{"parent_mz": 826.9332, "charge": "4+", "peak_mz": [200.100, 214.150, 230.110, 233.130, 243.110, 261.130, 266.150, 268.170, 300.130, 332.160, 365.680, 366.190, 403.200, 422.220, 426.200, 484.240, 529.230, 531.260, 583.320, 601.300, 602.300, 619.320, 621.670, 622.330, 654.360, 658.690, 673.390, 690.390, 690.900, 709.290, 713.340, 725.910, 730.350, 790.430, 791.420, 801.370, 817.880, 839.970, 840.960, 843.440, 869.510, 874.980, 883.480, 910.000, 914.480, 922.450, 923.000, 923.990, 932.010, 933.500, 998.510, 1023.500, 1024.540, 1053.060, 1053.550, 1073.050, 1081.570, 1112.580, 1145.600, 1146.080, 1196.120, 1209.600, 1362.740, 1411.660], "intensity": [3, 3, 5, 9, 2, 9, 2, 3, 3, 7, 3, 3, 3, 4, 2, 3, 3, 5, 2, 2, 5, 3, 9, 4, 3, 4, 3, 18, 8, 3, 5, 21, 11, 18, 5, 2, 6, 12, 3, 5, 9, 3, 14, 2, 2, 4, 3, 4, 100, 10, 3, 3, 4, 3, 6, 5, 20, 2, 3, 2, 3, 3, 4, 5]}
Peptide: M[Oxidation]LAAQAQLATQGGGQPSVEAPAAPRPTATQLTR
Reliability: very strong
Molecular formula: C139H234N44O47S; Precursor error: +1.3 ppm; Explained intensity: 71%; Protein match: Mitochondrial glutamate carrier 1 (Slc25a22, A0A0G2K5L2); Residues: 143-175; Organism: Rattus norvegicus; Observed mass: 3303.704 Da; Order taken from the database: M1-L2, G14-Q15, V18-E19, P21-R25, T27-R33
Marked peaks:
a2	233.130
internal QGG	243.110
b2	261.130
internal QGGG	300.130
b3	332.160
b4	403.200
internal PSVEA	484.240
b5	531.260
b6	602.300
y18³⁺	621.670
y13²⁺	690.390
b7-NH3	713.340
y14²⁺	725.910
b7	730.350
y7	790.430
y16²⁺	839.970
b8	843.440
y17-NH3²⁺	874.980
y17²⁺	883.480
b9	914.480
y18-H2O²⁺	923.000
y18²⁺	932.010
b10-NH3	998.510
y20²⁺	1024.540
y21²⁺	1053.060
y22-NH3²⁺	1073.050
y22²⁺	1081.570
y23²⁺	1145.600
y24²⁺	1196.120
b25²⁺	1209.600
y13-NH3	1362.740

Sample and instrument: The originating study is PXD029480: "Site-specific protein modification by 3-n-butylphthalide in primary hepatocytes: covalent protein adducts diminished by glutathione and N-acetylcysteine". In terms of species, the sample is from Rattus norvegicus. The sample was digested using trypsin. Instrument: Q Exactive HF-X.